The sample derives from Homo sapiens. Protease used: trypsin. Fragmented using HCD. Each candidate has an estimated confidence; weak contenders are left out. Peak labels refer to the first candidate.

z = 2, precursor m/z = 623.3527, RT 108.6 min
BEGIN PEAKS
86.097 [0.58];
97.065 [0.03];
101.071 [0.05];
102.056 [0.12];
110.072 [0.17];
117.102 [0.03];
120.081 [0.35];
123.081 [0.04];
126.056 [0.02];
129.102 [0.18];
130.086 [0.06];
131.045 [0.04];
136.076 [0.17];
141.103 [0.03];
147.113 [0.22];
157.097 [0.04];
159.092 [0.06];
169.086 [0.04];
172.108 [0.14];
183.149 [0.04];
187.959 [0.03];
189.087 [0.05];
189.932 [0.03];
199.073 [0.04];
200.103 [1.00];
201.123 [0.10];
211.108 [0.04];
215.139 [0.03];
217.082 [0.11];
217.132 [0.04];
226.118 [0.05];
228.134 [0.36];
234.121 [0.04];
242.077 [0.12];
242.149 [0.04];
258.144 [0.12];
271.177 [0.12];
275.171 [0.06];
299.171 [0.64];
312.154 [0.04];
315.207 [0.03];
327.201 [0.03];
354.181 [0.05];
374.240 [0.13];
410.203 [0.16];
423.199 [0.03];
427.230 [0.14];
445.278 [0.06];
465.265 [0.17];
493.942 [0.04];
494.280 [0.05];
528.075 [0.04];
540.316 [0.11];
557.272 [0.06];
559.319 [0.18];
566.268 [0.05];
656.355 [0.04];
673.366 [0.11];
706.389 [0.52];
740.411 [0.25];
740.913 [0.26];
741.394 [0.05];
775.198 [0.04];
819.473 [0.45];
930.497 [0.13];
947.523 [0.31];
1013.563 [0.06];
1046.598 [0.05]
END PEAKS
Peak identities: y1+ +K (147.113), y2+ +Q (275.171), y3+ +V (374.240), y4+ +A (445.278), y5+ +N (559.319), y6+ +F (706.389), y7+ +L (819.473), y8+ +Q (947.523), y9+ +V (1046.598), b2+ +[Carbamyl]-GV (200.103), b3+ +V (299.171), b4+ +Q (427.230), b5+ +L (540.316), y1-H2O+ (129.102), y1-NH3+ (130.086), y2-NH3+ (258.144), y8-NH3+ (930.497), b4-NH3+ (410.203), a2+ (172.108), a3+ (271.177), int VQ (228.134), int QL (242.149), int VVQ (327.201), imm L/I (86.097), imm Q (101.071), imm F (120.081)
First choice: [Carbamyl]-GVVQLFNAVQK
Probability correct: 0.99
Formula: C56H92N16O16
Error: +2.5 ppm
Bond coverage: 9 of 10
Source protein: RRP15-like protein (RRP15, Q9Y3B9)
Organism: Homo sapiens
Residues whose order the peaks leave open: G1-V2